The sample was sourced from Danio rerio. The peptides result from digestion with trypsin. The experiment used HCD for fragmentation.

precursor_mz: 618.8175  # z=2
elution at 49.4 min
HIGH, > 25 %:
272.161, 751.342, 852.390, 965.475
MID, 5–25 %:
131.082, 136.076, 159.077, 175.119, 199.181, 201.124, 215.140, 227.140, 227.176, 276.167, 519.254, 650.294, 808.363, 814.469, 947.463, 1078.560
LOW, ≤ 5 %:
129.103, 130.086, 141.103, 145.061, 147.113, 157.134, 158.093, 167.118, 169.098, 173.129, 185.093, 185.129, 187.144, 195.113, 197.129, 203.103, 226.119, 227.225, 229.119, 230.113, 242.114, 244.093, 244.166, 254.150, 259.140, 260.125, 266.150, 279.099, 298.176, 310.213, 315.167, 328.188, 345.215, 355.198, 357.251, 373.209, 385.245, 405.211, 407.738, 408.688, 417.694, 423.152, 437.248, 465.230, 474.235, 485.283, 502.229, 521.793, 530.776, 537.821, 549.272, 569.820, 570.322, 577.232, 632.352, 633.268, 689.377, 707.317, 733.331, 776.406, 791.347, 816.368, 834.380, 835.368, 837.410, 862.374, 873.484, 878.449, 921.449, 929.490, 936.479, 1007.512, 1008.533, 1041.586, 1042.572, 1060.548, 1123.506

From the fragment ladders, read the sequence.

A neutral mass of 1235.620 Da follows from the precursor at m/z 618.8175 with charge 2+.

We read the y series from the C-terminus, starting from water plus a proton (19.018):
y1 175.119: +156.101 = R
y2 276.167: +101.048 = T
y3 405.211: +129.044 = E
y4 519.254: +114.043 = N
y5 650.294: +131.040 = M
y6 751.342: +101.048 = T
y7 852.390: +101.048 = T
y8 965.475: +113.085 = L/I
y9 1078.560: +113.085 = L/I
Gap between the last y ion and the whole peptide (MH+): 158.07 = possibly A + S, or G + T

b series (read from the N-terminus; start 1.007, a proton):
b2 159.077: +158.070 = possibly A + S, or G + T
b3 272.161: +113.084 = L/I
b4 385.245: +113.084 = L/I

These singly charged ions give only part of the sequence: (158.070 Da)LLTTMNETR. L is written for L/I.

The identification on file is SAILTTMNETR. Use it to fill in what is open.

- SA: calculated 158.069, observed 158.070
Peptide mass: 1235.618 Da (calculated).

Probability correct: 0.99
Peak labels: 131.082 a2, 157.134 int. AI-CO, 158.093 y1-NH3, 159.077 b2, 175.119 y1, 185.093 int. TT-H2O, 185.129 int. AI, 187.144 int. LT-CO, 197.129 int. LT-H2O, 199.181 int. IL-CO, 203.103 int. TT, 215.140 int. LT, 227.176 int. IL, 244.093 int. NE, 244.166 a3, 254.150 b3-H2O, 259.140 y2-NH3, 272.161 b3, 276.167 y2, 357.251 a4, 385.245 b4, 405.211 y3, 417.694 y7-H2O²⁺, 474.235 y8-H2O²⁺, 502.229 y4-NH3, 519.254 y4, 530.776 y9-H2O²⁺, 633.268 y5-NH3, 650.294 y5, 733.331 y6-H2O, 751.342 y6, 834.380 y7-H2O, 835.368 y7-NH3, 852.390 y7, 947.463 y8-H2O, 965.475 y8, 1060.548 y9-H2O, 1078.560 y9